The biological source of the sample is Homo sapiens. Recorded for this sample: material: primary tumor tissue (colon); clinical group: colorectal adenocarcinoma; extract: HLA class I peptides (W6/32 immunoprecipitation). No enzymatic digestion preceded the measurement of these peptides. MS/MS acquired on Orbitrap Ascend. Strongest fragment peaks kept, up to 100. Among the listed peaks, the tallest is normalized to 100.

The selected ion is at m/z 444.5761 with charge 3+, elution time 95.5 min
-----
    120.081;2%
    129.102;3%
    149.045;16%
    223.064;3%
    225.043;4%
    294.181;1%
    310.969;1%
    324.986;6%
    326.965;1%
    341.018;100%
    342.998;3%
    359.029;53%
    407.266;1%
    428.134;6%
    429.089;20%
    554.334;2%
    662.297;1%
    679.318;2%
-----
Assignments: y2 +KF at 294.181 | y3 +L at 407.266 | y4 +F at 554.334 | b6 at 679.318 | b6-NH3 at 662.297 | immonium F at 120.081
Match: QHELGNVFLKF
Confidence: 0.90
Next best: none close
Elemental formula: C63H94N16O16 | Calculated monoisotopic mass: 1330.7034 Da | Intensity explained: 4% | Cleavages seen: 4 of 10 | Source protein: Phosphatidylinositol 3,4,5-trisphosphate-dependent Rac exchanger 1 protein (PREX1, Q8TCU6) | Protein positions: 128-138 | Organism: Homo sapiens | Residues whose order the peaks leave open: Q1-N6, K10-F11